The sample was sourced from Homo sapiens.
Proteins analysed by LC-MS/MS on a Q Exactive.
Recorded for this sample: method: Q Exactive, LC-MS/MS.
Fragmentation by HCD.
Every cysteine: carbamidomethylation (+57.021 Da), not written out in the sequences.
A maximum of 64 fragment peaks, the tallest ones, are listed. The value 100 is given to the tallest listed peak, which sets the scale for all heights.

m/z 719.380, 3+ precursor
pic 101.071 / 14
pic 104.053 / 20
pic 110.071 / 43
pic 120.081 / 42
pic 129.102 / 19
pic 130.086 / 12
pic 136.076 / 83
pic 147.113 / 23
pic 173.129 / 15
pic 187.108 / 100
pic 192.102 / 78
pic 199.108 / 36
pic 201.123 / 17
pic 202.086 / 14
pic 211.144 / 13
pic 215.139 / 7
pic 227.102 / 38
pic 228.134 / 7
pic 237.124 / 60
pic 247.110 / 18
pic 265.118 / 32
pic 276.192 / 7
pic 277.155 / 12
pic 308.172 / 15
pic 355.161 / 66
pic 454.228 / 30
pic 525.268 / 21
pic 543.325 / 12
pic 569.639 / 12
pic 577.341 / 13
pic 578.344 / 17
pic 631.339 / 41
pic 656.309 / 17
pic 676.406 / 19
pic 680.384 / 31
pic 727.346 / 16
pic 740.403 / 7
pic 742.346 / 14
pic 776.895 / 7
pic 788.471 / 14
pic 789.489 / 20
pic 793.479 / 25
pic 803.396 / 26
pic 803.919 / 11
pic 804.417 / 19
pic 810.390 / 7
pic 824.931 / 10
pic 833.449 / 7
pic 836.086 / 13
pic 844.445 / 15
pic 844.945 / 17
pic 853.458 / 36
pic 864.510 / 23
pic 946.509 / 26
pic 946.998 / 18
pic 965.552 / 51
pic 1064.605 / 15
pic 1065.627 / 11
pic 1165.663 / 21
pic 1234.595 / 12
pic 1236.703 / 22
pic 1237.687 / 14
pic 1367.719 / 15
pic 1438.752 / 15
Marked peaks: [(187.108, "y2 +PA"), (543.325, "y5 +RTV"), (680.384, "y6 +H"), (793.479, "y7 +L"), (864.510, "y8 +A"), (965.552, "y9 +T"), (1064.605, "y10 +V"), (1165.663, "y11 +T"), (1236.703, "y12 +A"), (1367.719, "y13 +M"), (833.449, "y16++ +QVA"), (946.509, "y18++ +PE"), (631.339, "y18+++"), (265.118, "b2 +YT"), (824.931, "y16-NH3++"), (247.110, "b2-H2O"), (237.124, "a2"), (173.129, "internal TV-CO"), (199.108, "internal TP"), (201.123, "internal TV"), (227.102, "internal PE"), (228.134, "internal QV"), (355.161, "internal PEQ"), (454.228, "internal PEQV"), (525.268, "internal PEQVA"), (656.309, "internal PEQVAM"), (101.071, "imm(Q)"), (104.053, "imm(M)"), (110.071, "imm(H)"), (136.076, "imm(Y)")]
Candidate peptides:
#1 YTPEQVAMATVTALHRTVPA [99%]
PTMs: none | Elemental formula: C95H154N26O29S | Calculated mass: 2155.1096 Da | Bond coverage: 12 of 19 | Neutral mass: 2155.118 Da